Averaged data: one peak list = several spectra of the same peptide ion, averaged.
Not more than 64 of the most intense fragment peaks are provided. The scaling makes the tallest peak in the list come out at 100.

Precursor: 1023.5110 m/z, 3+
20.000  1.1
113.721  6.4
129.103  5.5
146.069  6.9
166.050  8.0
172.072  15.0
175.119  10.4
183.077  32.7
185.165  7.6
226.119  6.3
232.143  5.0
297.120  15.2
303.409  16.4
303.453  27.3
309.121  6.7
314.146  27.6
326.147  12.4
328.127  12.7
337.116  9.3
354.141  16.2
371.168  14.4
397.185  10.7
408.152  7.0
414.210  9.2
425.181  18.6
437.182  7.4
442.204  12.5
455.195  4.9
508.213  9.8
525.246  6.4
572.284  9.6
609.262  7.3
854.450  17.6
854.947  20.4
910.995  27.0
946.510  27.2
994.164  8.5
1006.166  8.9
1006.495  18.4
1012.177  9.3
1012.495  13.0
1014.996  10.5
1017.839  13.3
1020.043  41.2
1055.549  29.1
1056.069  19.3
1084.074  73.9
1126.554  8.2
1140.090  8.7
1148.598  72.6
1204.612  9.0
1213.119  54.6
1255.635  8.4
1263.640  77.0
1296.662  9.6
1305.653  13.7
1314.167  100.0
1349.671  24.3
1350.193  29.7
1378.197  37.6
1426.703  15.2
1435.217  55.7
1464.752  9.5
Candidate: AQNGATTEEGAFALSRPLQAGAFNYTLNR 99%
Chemical formula: C133H206N40O44
Calculated mass: 3067.5112 Da
Matched intensity: 74%
Cleavages seen: 15 of 28
Order taken from the database: A1-Q2, G10-A11, S15-R16, P17-Q19, A20-N28
Fragment assignments: NG internal (172.07) | y1 (175.12) | b2-NH3 (183.08) | b3-NH3 (297.12) | b3 (314.15) | b4-NH3 (354.14) | b4 (371.17) | a5 (414.21) | b5-NH3 (425.18) | b5 (442.20) | b6-H2O (525.25) | y15++ (854.45) | y15++ isotope (854.95) | y16++ (911.00) | y17++ (946.51) | p-NH3+++ (1017.84) | y18++ (1020.04) | y20++ (1084.07) | y10 (1126.55) | y21-NH3++ (1140.09) | y21++ (1148.60) | y22-NH3++ (1204.61) | y22++ (1213.12) | y23++ (1263.64) | y24-NH3++ (1305.65) | y24++ (1314.17) | y25++ (1349.67) | y25++ isotope (1350.19) | y26++ (1378.20) | y27-NH3++ (1426.70) | y27++ (1435.22) | y13 (1464.75)

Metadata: The analysed material came from Escherichia coli. Ion dissociation was performed by HCD.